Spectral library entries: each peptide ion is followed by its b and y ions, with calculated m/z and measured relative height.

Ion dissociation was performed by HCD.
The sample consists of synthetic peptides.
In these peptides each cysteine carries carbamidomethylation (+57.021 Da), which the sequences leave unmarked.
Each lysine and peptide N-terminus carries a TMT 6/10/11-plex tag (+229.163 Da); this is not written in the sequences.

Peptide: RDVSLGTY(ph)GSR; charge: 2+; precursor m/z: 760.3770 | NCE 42
175.119;100.0 y1
262.151;13.0 y2
319.172;19.0 y3
386.271;52.0 b1
400.745;3.0 b5(2+)
429.256;10.0 b6(2+)
479.780;16.0 b7(2+)
501.298;59.0 b2
562.202;10.0 y4
600.367;17.0 b3
601.294;3.0 b8(2+)
629.805;6.0 b9(2+)
663.250;7.0 y5
673.321;15.0 b10(2+)
687.399;16.0 b4
720.271;28.0 y6
800.483;10.0 b5
833.355;13.0 y7
857.504;9.0 b6
920.387;20.0 y8
1019.456;42.0 y9
1134.483;23.0 y10
1345.635;6.0 b10

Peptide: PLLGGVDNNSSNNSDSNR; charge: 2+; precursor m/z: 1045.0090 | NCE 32
175.119;24.0 y1
289.162;7.0 y2
376.194;100.0 y3
440.307;87.0 b2
553.391;68.0 b3
578.253;7.0 y5
610.413;20.0 b4
667.434;15.0 b5
692.296;9.0 y6
766.502;20.0 b6
881.529;65.0 b7
893.371;6.0 y8
980.403;8.0 y9
995.572;13.0 b8
1094.446;6.0 y10
1109.615;8.0 b9
1196.647;7.0 b10
1208.489;58.0 y11
1323.516;12.0 y12
1479.605;8.0 y14
1536.627;21.0 y15

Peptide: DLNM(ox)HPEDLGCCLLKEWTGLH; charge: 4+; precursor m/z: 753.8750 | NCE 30
156.077;100.0 y1
269.161;7.0 y2
326.182;14.0 y3
345.197;5.0 b1
427.230;12.0 y4
428.713;11.0 b5(2+)
458.281;2.0 b2
541.761;4.0 b7(2+)
550.309;3.0 y7(2+)
572.324;14.0 b3
599.274;11.0 b8(2+)
606.851;2.0 y8(2+)
613.309;5.0 y5
655.816;5.0 b9(2+)
663.393;1.0 y9(2+)
719.360;16.0 b4
719.694;21.0 y16(3+)
742.352;7.0 y6
757.716;8.0 b15(3+)
765.380;3.0 y17(3+)
800.730;10.0 b16(3+)
823.423;3.0 y11(2+)
844.357;4.0 b12(2+)
851.934;7.0 y12(2+)
856.418;14.0 b5
862.757;6.0 b17(3+)
890.101;2.0 y20(3+)
896.439;5.0 b18(3+)
900.899;3.0 b13(2+)
908.476;6.0 y13(2+)
915.446;15.0 b19(3+)
953.141;11.0 b20(3+)
953.471;14.0 b6
965.989;6.0 y14(2+)
1030.511;3.0 y15(2+)
1079.037;17.0 y16(2+)
1099.610;2.0 y7
1212.694;1.0 y8

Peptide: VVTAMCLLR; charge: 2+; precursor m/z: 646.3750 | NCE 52
175.119;100.0 y1
288.203;9.0 y2
329.239;77.0 b1
401.287;7.0 y3
428.307;40.0 b2
529.355;62.0 b3
561.318;3.0 y4
600.392;73.0 b4
731.432;18.0 b5
763.395;4.0 y6
864.443;3.0 y7
891.463;3.0 b6
963.511;2.0 y8

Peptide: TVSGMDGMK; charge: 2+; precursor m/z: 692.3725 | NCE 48
331.218;100.0 b1
376.276;37.0 y1
430.286;25.0 b2
507.316;6.0 y2
517.318;16.0 b3
564.338;35.0 y3
574.340;18.0 b4
679.365;5.0 y4
705.380;4.0 b5
810.405;2.0 y5
820.407;13.0 b6
867.427;3.0 y6
877.429;6.0 b7
954.459;3.0 y7
1053.527;1.0 y8